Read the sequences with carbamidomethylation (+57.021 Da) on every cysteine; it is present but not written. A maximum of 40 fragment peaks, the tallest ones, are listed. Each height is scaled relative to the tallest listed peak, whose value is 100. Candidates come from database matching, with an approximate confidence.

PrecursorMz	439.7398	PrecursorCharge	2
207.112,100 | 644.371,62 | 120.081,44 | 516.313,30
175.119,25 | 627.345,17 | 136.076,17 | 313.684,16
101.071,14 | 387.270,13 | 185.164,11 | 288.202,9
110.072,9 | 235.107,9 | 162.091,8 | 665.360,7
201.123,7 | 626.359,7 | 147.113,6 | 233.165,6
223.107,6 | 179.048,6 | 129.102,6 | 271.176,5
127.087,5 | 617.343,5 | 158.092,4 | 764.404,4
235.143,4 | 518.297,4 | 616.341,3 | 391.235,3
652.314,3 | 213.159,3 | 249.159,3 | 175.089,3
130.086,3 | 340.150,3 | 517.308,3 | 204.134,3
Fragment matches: {"a(2)": 207.112, "y(5)": 644.371, "imm F": 120.081, "y(4)": 516.313, "y(1)": 175.119, "y(5)-NH3": 627.345, "y(5)-H2O^2": 313.684, "imm Q": 101.071, "y(3)": 387.270, "int(VL-CO)": 185.164, "y(2)": 288.202, "b(2)": 235.107, "y(5)-H2O": 626.359, "y(2)-NH3": 271.176, "y(1)-NH3": 158.092, "int(VL)": 213.159}
Suggested sequence: SFQEVLR (99%)
Formula: C39H63N11O12
Mass error: -0.8 ppm
Bonds covered: 5 of 6
Protein's organism: Homo sapiens
Order not shown by the fragments: S1-F2

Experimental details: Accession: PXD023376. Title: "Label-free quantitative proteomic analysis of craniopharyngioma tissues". Organism of origin: Homo sapiens. Experimental condition: material: tumor tissue; clinical group: papillary craniopharyngioma. Proteolysis: trypsin. MS/MS on Q Exactive Plus, fragmentation by HCD.